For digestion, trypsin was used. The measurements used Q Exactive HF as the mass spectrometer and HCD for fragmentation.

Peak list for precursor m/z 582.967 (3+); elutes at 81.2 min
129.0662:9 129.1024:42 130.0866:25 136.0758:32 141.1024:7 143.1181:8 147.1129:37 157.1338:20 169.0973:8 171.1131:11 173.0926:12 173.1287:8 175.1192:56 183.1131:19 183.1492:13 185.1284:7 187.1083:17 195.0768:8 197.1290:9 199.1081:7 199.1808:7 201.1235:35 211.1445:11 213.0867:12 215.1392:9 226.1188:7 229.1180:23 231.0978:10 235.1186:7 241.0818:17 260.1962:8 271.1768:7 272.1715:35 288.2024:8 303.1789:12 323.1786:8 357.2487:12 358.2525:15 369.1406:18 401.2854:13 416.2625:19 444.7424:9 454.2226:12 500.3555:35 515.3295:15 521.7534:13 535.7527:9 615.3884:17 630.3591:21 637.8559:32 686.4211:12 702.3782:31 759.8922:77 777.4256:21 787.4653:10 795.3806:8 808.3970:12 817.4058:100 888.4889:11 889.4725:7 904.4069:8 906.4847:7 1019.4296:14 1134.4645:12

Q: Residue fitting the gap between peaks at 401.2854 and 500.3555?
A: Delta = 99.0701; match: valine (V) (residue mass 99.0684).

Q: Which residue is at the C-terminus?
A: R = arginine.

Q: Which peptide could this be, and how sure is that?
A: LDDETRETTADVLIR
Estimated confidence: very strong

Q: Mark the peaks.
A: y1 (175.1192) | y2 (288.2024) | y3 (401.2854) | y4 (500.3555) | y5 (615.3884) | y6 (686.4211) | y7 (787.4653) | y11(2+) (637.8559) | y12(2+) (702.3782) | y13(2+) (759.8922) | y14(2+) (817.4058) | b2 (229.1180) | y2-NH3 (271.1768) | y14-H2O(2+) (808.3970) | a2 (201.1235) | TA internal (173.0926) | ET-H2O internal (213.0867) | ET internal (231.0978)
Likely interfering peptide: EEQFDVLQR, charge 2, m/z 582.29; its peaks: y2 (303.1789) | y3 (416.2625) | y4 (515.3295) | y5 (630.3591) | y6 (777.4256)